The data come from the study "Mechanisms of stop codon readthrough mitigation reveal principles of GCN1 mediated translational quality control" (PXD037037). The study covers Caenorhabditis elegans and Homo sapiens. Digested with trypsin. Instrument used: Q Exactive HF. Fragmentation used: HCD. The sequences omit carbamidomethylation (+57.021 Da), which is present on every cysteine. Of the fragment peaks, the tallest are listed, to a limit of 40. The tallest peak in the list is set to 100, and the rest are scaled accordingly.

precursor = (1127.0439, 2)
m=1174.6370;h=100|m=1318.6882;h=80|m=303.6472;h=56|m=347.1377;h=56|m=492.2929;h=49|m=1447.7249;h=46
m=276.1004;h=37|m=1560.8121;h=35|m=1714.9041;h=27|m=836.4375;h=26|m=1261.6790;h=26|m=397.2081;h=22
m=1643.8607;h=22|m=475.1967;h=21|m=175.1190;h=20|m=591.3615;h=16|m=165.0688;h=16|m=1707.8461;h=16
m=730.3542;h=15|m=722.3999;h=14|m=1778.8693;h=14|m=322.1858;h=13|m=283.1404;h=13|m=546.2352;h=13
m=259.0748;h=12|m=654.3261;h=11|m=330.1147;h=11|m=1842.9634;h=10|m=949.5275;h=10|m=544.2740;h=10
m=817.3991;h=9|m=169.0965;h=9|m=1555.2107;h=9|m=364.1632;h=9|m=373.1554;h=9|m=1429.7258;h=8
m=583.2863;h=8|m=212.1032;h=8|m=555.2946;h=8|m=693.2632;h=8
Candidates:
* M[Oxidation]QAQAM[Oxidation]LEGSPQLNMVGLFR (prob. 0.99)
Mods: oxidation on M1 and oxidation on M6 | Theoretical neutral mass: 2252.0752 Da | Mass error: -0.9 ppm | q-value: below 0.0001 | From protein: Mitochondrial adenyl nucleotide antiporter SLC25A24 (SLC25A24, Q6NUK1) | Position in protein: 413-432 | Taxon: Homo sapiens | Precursor neutral mass: 2252.073 Da | Residues the ladder does not order: M1-Q2, P11-Q12, G17-L18
Peak labels: y_1 (175.12), y_2 (322.19), y_4 (492.29), y_5 (591.36), y_6 (722.40), y_7 (836.44), y_8 (949.53), y_10 (1174.64), y_11 (1261.68), y_12 (1318.69), y_13 (1447.72), y_14 (1560.81), y_15 (1707.85), y_16 (1778.87), b_2 (276.10), b_3 (347.14), b_4 (475.20), b_5 (546.24), b_6 (693.26), y_13-H2O (1429.73), y_15-CH4SO (1643.86), b_2-CH4SO (212.10), b_2-NH3 (259.07), b_3-CH4SO (283.14), b_3-NH3 (330.11)